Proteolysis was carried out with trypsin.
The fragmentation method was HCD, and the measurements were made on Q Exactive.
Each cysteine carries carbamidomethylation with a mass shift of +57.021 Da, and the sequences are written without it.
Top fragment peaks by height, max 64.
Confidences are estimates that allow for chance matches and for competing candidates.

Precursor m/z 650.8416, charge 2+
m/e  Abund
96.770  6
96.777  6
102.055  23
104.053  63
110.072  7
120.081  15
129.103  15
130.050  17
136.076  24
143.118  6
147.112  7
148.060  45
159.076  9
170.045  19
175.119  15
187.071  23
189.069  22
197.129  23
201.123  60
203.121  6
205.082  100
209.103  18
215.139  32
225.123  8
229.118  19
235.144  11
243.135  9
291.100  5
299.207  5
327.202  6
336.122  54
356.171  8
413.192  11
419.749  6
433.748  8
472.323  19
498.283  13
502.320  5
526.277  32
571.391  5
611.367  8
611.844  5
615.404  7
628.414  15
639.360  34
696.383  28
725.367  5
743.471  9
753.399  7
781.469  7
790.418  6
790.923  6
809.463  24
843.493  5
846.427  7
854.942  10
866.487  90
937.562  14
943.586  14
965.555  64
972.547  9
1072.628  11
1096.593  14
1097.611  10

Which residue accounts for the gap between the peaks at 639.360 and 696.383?
Measured gap 57.023 versus residue mass 57.021: a match to glycine (G).

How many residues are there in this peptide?
It has 13 residues.

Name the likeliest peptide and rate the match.
1. AHFGLIGLGVMGE (99%)

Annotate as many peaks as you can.
imm(E): 102.055
imm(M): 104.053
imm(H): 110.072
imm(F): 120.081
y1-H2O: 130.050
y1: 148.060
y2-H2O: 187.071
internal MG: 189.069
y2: 205.082
b2: 209.103
internal GLGV: 327.202
y3: 336.122
b3: 356.171
b4: 413.192
b9++: 433.748
a5: 498.283
b5: 526.277
a6: 611.367
b6: 639.360
b7: 696.383
a8: 781.469
b8: 809.463
b9: 866.487
a10: 937.562
b10: 965.555
b11: 1096.593

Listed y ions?
y1, y2 and y3.